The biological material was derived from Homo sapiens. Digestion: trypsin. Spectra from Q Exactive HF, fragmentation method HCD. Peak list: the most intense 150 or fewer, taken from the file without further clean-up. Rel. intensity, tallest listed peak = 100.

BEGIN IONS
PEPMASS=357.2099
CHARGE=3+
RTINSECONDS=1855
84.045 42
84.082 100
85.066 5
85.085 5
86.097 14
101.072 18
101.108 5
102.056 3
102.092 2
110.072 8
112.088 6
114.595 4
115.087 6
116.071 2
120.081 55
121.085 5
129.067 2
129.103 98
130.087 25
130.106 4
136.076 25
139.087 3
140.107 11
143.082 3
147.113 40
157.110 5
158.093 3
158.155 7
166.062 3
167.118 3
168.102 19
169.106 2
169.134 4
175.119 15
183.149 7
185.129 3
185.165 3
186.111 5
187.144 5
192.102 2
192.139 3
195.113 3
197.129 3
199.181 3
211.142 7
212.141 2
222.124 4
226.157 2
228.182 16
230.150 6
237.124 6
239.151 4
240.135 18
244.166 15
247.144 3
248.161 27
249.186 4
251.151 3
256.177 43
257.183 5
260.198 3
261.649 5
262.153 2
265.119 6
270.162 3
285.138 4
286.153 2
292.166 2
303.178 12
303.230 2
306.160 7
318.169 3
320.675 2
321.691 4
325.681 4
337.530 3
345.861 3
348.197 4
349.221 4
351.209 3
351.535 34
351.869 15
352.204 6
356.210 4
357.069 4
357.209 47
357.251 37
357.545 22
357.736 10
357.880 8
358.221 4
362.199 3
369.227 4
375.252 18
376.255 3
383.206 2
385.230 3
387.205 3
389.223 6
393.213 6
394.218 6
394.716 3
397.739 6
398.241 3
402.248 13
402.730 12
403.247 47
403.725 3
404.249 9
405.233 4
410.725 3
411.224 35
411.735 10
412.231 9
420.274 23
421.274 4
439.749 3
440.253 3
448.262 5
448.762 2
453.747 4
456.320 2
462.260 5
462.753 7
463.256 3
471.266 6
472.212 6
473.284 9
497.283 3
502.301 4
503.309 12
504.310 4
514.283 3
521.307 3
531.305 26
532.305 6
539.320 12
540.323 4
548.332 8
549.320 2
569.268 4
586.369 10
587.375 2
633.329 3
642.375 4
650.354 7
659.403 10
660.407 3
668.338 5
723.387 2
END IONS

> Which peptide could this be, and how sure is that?
1. RVFQKYTK, probability 99%

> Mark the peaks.
Q-NH3 immonium 84.05
K-NH3 immonium 84.08
K-NH3 immonium 13C 85.09
Q immonium 101.07
K immonium 101.11
R-NH3 immonium 112.09
y2-NH3++ 116.07
F immonium 120.08
F immonium 13C 121.09
y1-H2O+ 129.10
y1-NH3+ 130.09
y1-H2O+ 13C 130.11
Y immonium 136.08
y1+ 147.11
a2+ 228.18
y2-H2O+ 230.15
internal YT-CO 237.12
b2-NH3+ 239.15
internal VF 247.14
y2+ 248.16
b2+ 256.18
b2+ 13C 257.18
y4-NH3++ 261.65
y4-NH3++ 13C 262.15
internal YT 265.12
y4++ 270.16
internal KY 292.17
b5-NH3++ 321.69
y5-NH3++ 325.68
precursor-H2O+++ 351.21
precursor-NH3+++ 351.54
precursor-NH3+++ 13C 351.87
precursor-NH3+++ 13C2 352.20
precursor+++ 357.21
precursor+++ 13C 357.55
precursor+++ 13C2 357.88
a3+ 375.25
a3+ 13C 376.26
y3-H2O+ 393.21
b6-H2O++ 402.73
b3+ 403.25
b3+ 13C 404.25
y3+ 411.22
b6++ 411.74
y3+ 13C 412.23
b7-NH3++ 453.75
b7++ 462.26
a4+ 503.31
a4+ 13C 504.31
b4-NH3+ 514.28
y4-H2O+ 521.31
b4+ 531.31
b4+ 13C 532.31
y4+ 539.32
y4+ 13C 540.32
b5-NH3+ 642.38
y5-NH3+ 650.35
b5+ 659.40
b5+ 13C 660.41

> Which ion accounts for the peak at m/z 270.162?
Peak m/z 270.162 -> y4++: the last 4 residues (KYTK), charge 2+.

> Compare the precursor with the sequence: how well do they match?
The computed m/z is 357.2099; the error is therefore -0.1 ppm.

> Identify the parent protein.
Annexin A1 (ANXA1, P04083), residues 235 to 242.

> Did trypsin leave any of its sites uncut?
Yes; the enzyme missed 2, after R1 and K5.